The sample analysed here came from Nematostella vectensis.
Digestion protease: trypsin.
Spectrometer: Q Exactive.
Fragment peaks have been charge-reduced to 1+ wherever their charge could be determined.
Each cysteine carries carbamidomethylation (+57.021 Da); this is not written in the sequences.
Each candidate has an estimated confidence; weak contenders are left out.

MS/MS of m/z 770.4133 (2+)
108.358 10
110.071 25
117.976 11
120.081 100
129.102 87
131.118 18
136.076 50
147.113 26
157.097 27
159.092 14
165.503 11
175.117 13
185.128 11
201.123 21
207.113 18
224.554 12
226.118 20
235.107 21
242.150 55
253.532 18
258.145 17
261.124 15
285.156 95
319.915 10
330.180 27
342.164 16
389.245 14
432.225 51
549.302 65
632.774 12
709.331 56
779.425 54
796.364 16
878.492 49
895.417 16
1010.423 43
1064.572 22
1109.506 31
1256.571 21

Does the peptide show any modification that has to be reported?
No.

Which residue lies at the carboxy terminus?
Residue: lysine (K).

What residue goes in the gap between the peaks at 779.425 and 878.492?
Here the gap is 99.067, a match for valine (V) with its residue mass of 99.068.

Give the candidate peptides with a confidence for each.
FSIQWVYNILEK
ID confidence: firm, 99%

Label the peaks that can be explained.
147.113 y1 | 779.425 y6 | 878.492 y7 | 1064.572 y8 | 235.107 b2 | 129.102 y1-H2O | 258.145 y2-H2O | 330.180 b3-H2O | 207.113 a2 | 120.081 F immonium | 136.076 Y immonium | 159.092 W immonium

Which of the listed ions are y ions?
y1, y6, y7 and y8.

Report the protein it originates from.
m7GpppX diphosphatase (NEMVEDRAFT_v1g243106, A7S614), residues 148 to 159.

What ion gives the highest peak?
The signal at m/z 120.081 is annotated F immonium: the immonium ion of phenylalanine.

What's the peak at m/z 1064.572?
Identity of m/z 1064.572: y8 - the last 8 residues (WVYNILEK), charge 1+.